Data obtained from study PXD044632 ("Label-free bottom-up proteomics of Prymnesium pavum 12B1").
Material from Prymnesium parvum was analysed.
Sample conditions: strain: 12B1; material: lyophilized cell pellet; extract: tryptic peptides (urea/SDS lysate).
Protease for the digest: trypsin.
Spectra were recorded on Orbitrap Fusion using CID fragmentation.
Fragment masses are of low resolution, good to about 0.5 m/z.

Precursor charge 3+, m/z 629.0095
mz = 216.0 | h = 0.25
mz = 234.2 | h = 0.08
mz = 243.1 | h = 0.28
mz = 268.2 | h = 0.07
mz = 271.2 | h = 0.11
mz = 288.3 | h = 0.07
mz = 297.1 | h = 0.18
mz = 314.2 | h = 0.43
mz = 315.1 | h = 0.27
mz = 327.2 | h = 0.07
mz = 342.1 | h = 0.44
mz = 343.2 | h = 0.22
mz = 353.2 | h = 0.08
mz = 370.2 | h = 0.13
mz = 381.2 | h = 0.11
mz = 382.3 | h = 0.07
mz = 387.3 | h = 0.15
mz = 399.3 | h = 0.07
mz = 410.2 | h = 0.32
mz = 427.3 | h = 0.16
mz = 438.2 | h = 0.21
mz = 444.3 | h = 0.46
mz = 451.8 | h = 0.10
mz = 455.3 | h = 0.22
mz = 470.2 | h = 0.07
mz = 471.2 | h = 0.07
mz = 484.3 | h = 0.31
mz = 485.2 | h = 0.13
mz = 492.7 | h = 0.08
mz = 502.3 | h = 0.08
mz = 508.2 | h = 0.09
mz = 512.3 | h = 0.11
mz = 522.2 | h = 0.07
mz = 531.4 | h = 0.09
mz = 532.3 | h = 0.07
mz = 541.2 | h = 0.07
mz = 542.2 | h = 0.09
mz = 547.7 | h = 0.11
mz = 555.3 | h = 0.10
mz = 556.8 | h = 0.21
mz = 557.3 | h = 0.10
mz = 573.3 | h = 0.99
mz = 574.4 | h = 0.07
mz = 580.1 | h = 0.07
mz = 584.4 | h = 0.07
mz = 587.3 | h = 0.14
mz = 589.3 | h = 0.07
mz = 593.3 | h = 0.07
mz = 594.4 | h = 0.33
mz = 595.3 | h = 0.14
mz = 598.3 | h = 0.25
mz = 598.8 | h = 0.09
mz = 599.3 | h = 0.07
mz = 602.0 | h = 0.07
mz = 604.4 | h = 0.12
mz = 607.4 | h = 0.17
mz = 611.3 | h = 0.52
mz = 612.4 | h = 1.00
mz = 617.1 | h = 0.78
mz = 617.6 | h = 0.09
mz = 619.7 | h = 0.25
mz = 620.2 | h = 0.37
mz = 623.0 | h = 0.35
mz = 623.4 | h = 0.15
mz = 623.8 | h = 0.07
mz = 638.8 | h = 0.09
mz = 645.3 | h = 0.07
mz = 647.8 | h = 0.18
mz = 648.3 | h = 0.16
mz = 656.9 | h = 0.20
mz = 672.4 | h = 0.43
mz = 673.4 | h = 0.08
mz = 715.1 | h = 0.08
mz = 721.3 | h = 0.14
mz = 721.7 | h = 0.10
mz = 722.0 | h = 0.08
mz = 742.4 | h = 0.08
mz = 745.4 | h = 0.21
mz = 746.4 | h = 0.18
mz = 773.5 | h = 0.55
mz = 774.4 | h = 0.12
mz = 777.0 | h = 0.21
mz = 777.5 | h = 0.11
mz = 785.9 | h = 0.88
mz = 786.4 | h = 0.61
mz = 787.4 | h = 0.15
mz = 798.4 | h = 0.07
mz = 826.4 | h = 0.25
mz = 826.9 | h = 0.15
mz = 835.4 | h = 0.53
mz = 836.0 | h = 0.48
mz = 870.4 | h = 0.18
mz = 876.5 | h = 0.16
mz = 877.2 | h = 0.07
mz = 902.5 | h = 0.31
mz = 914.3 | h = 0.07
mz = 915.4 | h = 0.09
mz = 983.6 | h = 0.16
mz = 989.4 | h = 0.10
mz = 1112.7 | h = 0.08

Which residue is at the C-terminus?
Lysine, K.

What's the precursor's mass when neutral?
(m/z − 1.00728) × 3 = 1884.007 Da.

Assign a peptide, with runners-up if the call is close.
- NTVSTKPAAIETVEPISK, probability 99%

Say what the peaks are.
y2: 234.2
y4: 444.3
y5: 573.3
y6: 672.4
y7: 773.5
y7²⁺: 387.3
y8: 902.5
y8²⁺: 451.8
y9²⁺: 508.2
y14²⁺: 742.4
y15²⁺: 785.9
y16²⁺: 835.4
b2: 216.0
b10: 983.6
b11: 1112.7
b11²⁺: 556.8
b12²⁺: 607.4
b13²⁺: 656.9
b14²⁺: 721.3
y5-H2O: 555.3
b3-H2O: 297.1
b12-H2O²⁺: 598.3
b16²⁺ or y16-H2O²⁺: 826.4
b9 or b17²⁺: 870.4
precursor-H2O³⁺: 623.0
y5+i: 574.4
y6+i: 673.4
y7+i: 774.4

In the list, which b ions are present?
b2, b10, b11, b12, b13 and b14.

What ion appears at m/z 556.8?
That peak, m/z 556.8, is b11²⁺: the first 11 residues (NTVSTKPAAIE), charge 2+.

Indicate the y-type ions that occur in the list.
y2, y4, y5, y6, y7, y8, y9, y14, y15 and y16.

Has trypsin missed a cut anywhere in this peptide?
None present.